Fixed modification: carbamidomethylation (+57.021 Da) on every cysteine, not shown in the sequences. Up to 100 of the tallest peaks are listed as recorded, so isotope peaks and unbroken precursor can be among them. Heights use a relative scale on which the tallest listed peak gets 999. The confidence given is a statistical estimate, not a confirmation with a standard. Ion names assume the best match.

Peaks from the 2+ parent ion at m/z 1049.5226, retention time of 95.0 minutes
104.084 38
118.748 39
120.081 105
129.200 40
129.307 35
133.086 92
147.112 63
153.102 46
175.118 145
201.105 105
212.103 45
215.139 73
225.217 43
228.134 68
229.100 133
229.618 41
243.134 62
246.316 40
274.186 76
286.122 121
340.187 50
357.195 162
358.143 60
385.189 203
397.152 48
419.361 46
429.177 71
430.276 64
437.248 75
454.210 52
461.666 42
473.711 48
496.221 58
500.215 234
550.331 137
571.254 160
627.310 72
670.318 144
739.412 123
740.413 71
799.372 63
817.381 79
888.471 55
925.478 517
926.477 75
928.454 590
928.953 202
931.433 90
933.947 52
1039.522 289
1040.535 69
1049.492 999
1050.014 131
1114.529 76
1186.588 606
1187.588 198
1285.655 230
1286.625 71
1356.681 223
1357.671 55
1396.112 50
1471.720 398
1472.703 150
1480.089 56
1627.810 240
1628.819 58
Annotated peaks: 175.118 (y1) | 274.186 (y2) | 437.248 (y3) | 550.331 (y4) | 925.478 (y7) | 1039.522 (y8) | 1186.588 (y9) | 1285.655 (y10) | 1356.681 (y11) | 1471.720 (y12) | 1627.810 (y14) | 928.454 (y16++) | 243.134 (b2) | 340.187 (b3) | 627.310 (b6) | 215.139 (a2) | 201.105 (int PM-CO) | 212.103 (int NP) | 229.100 (int PM) | 286.122 (int PMG) | 358.143 (int EPM) | 385.189 (int PMGV) | 500.215 (int PMGVD) | 571.254 (int PMGVDA) | 120.081 (imm F) | 926.477 (y7 13C) | 928.953 (y16++ 13C) | 1187.588 (y9 13C) | 1628.819 (y14 13C)
Plausible peptides:
1. LEPMGVDAVFNPYDLYVR (99%)
PTMs: none
Molecular formula: C97H144N22O28S
Bonds covered: 13 of 17
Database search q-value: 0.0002
Protein match: Pantoate--beta-alanine ligase (Mp_3g05500, A0AAF6AXQ0)
Protein positions: 85-102
Species: Marchantia polymorpha
Measured neutral mass: 2097.031 Da
Order taken from the database: L1-E2, G5-V6, P12-D14

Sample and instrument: Material from Marchantia polymorpha was analysed. Experimental condition: run type: fraction series; material: thallus with rhizoids; pooled conditions: Tak-1, Tak-2, Mpfer-1, Mpmri-1; extract: strong cation exchange fractionation; fraction: SCX fraction 6. Cleaved with trypsin. Setup: Q Exactive Plus, HCD.